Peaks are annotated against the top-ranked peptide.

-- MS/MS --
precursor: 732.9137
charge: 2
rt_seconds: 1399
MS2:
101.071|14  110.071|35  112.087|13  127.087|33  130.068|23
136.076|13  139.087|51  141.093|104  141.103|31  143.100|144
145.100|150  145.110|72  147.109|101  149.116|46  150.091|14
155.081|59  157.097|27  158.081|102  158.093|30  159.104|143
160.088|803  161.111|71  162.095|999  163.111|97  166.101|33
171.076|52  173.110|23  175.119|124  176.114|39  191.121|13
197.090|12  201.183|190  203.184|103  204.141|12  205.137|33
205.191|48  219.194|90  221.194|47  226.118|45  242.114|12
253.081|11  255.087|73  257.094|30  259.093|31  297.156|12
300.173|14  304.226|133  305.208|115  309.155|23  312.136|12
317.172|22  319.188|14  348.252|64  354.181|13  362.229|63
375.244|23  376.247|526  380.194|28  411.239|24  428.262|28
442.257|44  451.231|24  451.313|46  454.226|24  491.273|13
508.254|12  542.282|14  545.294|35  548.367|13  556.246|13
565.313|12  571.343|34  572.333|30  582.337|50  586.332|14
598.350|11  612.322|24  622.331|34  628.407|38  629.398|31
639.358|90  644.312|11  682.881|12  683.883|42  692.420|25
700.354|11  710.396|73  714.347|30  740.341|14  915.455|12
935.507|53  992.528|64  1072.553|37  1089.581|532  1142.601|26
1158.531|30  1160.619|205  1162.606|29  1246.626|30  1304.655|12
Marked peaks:
m/z 175.119: y1
m/z 428.262: y4
m/z 582.337: y6
m/z 639.358: y7
m/z 710.396: y8
m/z 935.507: y10
m/z 992.528: y11
m/z 1089.581: y12
m/z 545.294: y12^2+
m/z 376.247: b1
m/z 158.093: y1-NH3
m/z 411.239: y4-NH3
m/z 565.313: y6-NH3
m/z 622.331: y7-NH3
m/z 1072.553: y12-NH3
m/z 348.252: a1
m/z 226.118: internal-AGP
m/z 297.156: internal-PQA
m/z 309.155: internal-GPGP
m/z 354.181: internal-GPQA
m/z 380.194: internal-PGPQ
m/z 451.231: internal-PGPQA
m/z 508.254: internal-PGPQAG
m/z 101.071: Q immonium
m/z 112.087: R-NH3 immonium
Call: (itraq8)-APGPQAGPGPGVR (0.99)
Mods: an iTRAQ 8-plex tag on the N-terminus; Monoisotopic mass: 1463.8152 Da; Bonds covered: 8 of 12; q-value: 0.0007; Organism: Homo sapiens; Order not shown by the fragments: P4-Q5, P8-G9, P10-V12

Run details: The sample material stems from Homo sapiens. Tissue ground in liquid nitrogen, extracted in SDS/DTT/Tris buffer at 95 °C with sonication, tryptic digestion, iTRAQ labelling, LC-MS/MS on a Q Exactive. Sample conditions: material: uterosacral ligament connective tissue. Digestion enzyme: trypsin. The peptides were measured on Q Exactive.